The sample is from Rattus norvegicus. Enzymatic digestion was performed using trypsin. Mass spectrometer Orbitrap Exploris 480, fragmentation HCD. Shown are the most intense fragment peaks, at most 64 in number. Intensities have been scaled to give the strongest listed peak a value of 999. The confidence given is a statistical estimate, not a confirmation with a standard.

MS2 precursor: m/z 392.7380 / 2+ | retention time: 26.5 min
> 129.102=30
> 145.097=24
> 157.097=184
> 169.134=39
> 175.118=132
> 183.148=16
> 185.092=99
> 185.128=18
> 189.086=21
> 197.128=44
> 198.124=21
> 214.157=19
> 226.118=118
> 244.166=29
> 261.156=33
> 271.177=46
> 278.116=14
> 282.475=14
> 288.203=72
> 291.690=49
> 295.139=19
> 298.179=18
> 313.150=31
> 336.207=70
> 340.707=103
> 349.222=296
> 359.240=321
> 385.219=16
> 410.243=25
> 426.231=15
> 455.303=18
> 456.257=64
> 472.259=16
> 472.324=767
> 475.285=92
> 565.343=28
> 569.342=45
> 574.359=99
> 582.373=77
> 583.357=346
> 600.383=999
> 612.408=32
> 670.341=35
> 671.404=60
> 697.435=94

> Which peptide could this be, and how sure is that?
1. SPQLALR, probability 99%

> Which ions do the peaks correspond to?
a2 (157.097); y1 (175.118); b2 (185.092); internal LA (185.128); internal PQ-CO (198.124); internal PQ (226.118); y2-NH3 (271.177); y2 (288.203); b3-H2O (295.139); b3 (313.150); y6-NH3(2+) (340.707); y6(2+) (349.222); y3 (359.240); b4 (426.231); y4 (472.324); y5-NH3 (583.357); y5 (600.383); y6 (697.435)

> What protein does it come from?
UBX domain protein 6 (Ubxn6, A0A0G2K012), residues 119 to 125; number of other genes with the same peptide: 1.

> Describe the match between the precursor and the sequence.
Against the calculated m/z of 392.7374, the error is +1.5 ppm.